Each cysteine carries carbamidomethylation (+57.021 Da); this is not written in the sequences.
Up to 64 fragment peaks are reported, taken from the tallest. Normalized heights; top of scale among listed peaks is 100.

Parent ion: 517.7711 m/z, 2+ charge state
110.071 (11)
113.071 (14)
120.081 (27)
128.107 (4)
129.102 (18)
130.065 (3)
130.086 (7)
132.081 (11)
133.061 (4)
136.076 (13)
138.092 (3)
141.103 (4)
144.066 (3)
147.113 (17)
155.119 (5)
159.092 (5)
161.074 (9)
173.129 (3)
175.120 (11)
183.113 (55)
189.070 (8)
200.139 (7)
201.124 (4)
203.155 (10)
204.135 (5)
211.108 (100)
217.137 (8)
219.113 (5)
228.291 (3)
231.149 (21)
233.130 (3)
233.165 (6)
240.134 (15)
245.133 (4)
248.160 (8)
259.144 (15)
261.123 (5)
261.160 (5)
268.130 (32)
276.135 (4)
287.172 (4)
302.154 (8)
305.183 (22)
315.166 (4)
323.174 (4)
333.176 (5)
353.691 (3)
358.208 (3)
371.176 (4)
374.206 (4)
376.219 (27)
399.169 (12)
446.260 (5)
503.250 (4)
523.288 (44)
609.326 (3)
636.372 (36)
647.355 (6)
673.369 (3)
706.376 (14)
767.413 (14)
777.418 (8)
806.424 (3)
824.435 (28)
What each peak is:
b2	211.108
a2	183.113
y5	523.288
y6	636.372
b3	268.130
y8	824.435
imm. F	120.081
y4	376.219
y3	305.183
y1-H2O	129.102
y1	147.113
a3	240.134
y7	767.413
b4	399.169
GM-CO internal	161.074
ML-CO internal	217.137
y2	248.160
GML internal	302.154
GM internal	189.070
y1-NH3	130.086
LF-CO internal	233.165
LF internal	261.160
FA internal	219.113
ML internal	245.133
a4	371.176
FAG internal	276.135
y3-H2O	287.172
y4-H2O	358.208
y8-H2O	806.424
Sequence: VQ[Ammonia-loss]GMLFAGTK (75%); other (25%)

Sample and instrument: The material is from Bombyx mori. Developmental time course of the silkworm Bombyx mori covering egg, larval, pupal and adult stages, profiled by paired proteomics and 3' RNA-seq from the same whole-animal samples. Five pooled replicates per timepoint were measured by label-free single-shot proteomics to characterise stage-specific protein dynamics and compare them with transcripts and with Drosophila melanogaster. Conditions of this sample: material: whole animal; time: egg, freshly laid (white); stage: egg. Protease used: trypsin. The instrument in this experiment was Orbitrap Exploris 480; ions were fragmented by HCD.